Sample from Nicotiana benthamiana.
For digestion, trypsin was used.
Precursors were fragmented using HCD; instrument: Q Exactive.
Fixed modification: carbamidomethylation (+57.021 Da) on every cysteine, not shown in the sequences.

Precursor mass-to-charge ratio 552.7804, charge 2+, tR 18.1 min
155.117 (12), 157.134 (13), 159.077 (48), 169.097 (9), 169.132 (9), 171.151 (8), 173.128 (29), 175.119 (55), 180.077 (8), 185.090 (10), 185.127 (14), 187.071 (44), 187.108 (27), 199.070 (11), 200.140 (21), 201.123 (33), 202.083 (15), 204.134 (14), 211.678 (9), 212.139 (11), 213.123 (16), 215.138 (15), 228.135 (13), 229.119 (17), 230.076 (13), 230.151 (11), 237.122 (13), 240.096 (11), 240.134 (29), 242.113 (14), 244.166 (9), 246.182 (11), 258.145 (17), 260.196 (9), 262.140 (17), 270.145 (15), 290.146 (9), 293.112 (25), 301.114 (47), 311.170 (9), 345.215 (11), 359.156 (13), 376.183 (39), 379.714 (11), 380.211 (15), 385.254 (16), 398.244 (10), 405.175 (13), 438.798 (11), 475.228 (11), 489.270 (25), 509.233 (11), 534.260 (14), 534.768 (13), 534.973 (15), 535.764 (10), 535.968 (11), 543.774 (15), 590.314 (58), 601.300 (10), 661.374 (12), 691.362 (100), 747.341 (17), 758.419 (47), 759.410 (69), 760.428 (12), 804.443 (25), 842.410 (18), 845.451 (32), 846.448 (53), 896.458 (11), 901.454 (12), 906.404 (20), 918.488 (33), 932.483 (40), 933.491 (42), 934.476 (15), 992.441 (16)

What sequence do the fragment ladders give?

Precursor record: m/z 552.7804 | charge 2+ | neutral mass 1103.546 Da.

y ions read from the C-terminal end; the starting point is water plus a proton (19.018):
y2 262.140: +243.122 = a gap that fits D + K, or R + S (order open)
y3 376.183: +114.043 = N
y4 489.270: +113.087 = L/I
y5 590.314: +101.044 = T
y6 691.362: +101.048 = T
y7 804.443: +113.081 = L/I
y8 918.488: +114.045 = N
Intact peptide (MH+) less the final y ion: 186.07 = a gap that fits W, or A + D, or E + G (order open)

Starting from a proton (1.007), the b series reads from the N-terminus:
b ion 187.071: +186.064 = a gap that fits W, or A + D, or E + G (order open)
b ion 301.114: +114.043 = N

These singly charged ions give only part of the sequence: [gap 186.064]NLTTLN[gap 243.122]. Any L could be I.

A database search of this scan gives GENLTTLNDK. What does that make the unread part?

186.064: GE, 186.064 by calculation
243.122: DK, 243.122 by calculation
Peptide mass: 1103.546 Da (calculated).

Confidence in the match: confident, 99%
Peak annotations: {"y2": 262.140, "y3": 376.183, "y4": 489.270, "y5": 590.314, "y6": 691.362, "y7": 804.443, "y8": 918.488, "b2": 187.071, "b3": 301.114, "y3-17": 359.156, "y8-17": 901.454, "a2": 159.077, "p-18^2": 543.774}